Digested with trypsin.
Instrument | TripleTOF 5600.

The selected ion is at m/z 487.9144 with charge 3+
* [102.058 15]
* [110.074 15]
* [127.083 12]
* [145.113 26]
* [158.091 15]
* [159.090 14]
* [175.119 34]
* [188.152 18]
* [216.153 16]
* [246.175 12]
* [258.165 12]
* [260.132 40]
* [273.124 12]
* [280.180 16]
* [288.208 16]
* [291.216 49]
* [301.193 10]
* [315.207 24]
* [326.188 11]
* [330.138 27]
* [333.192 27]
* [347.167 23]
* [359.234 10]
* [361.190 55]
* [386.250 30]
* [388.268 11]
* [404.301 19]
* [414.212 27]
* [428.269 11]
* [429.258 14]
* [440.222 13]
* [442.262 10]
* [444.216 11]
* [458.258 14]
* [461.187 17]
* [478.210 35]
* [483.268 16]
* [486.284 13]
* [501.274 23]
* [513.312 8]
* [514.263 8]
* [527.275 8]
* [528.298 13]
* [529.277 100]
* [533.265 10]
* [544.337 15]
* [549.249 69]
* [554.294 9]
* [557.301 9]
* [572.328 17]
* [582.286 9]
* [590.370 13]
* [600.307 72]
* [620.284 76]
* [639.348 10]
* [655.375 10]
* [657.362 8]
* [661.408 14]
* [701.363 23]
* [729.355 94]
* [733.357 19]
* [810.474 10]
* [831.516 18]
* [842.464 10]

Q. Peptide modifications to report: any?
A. Yes, as follows: an iTRAQ 4-plex tag on the N-terminus.

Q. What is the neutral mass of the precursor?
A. 1460.721 Da, i.e. (m/z − 1.00728) × 3.

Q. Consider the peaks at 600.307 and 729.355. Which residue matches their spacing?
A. gap=129.048; residue=glutamate (E); residue mass=129.043

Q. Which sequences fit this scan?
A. (itraq4)-DTPAAELAAMGDR
Confidence: very strong
Other possibilities: none close

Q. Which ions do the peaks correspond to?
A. 158.091: y1-NH3, 175.119: y1, 260.132: b1, 273.124: y2-NH3, 330.138: y3-NH3, 333.192: a2, 347.167: y3, 361.190: b2, 440.222: b3-H2O, 461.187: y4-NH3, 478.210: y4, 529.277: b4, 549.249: y5, 600.307: b5, 620.284: y6, 701.363: a6, 729.355: b6, 733.357: y7